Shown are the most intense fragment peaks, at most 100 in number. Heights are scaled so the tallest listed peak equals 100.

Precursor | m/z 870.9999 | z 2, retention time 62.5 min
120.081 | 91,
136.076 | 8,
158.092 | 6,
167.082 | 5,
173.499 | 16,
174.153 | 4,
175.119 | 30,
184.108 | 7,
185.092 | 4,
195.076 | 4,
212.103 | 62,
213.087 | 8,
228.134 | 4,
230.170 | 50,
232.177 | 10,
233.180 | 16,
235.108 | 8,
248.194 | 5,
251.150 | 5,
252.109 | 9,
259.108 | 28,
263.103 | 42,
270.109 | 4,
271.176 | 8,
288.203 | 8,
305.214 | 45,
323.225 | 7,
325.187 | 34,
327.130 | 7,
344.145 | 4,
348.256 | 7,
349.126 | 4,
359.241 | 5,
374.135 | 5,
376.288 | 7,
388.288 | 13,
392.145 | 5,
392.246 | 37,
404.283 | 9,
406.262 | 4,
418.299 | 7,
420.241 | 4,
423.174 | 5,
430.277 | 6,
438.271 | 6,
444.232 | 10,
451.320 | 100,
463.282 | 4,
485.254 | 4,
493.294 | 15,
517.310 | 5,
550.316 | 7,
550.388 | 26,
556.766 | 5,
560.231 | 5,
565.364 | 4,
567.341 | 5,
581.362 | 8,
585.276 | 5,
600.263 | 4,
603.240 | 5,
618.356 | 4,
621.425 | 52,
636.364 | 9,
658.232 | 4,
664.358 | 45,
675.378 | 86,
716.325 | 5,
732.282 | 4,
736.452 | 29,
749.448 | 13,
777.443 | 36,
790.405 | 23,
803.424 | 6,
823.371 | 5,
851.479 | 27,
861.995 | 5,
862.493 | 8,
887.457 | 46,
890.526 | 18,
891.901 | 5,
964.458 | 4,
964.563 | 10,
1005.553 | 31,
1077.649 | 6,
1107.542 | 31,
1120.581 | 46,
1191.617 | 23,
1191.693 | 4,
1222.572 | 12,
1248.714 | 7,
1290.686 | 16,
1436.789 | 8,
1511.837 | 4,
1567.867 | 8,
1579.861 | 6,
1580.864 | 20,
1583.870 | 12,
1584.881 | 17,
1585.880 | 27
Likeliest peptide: (tmtpro)-STGNLLDDAVK(tmtpro) (99%)
Monoisotopic mass: 1739.9915 Da
Mass error: -3.6 ppm
Explained intensity: 44%
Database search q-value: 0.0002
Organism: Rattus norvegicus
Order not shown by the fragments: none
Peak assignments:
- 305.214: tag ion
- 344.145: internal LDD
- 392.246: b1
- 451.320: y1
- 493.294: b2
- 550.316: b3
- 550.388: y2
- 621.425: y3
- 636.364: a4
- 664.358: b4
- 675.378: y10 2+
- 736.452: y4
- 749.448: a5
- 777.443: b5
- 851.479: y5
- 861.995: prec-H2O 2+
- 862.493: prec-NH3 2+
- 890.526: b6
- 964.563: y6
- 1005.553: b7
- 1077.649: y7
- 1120.581: b8
- 1191.617: b9
- 1191.693: y8
- 1248.714: y9
- 1290.686: b10

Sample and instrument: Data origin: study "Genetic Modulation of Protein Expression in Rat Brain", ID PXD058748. The sample analysed here came from Rattus norvegicus. The sample was digested using trypsin. Peptides were fragmented with HCD and the spectra were recorded on Orbitrap Fusion.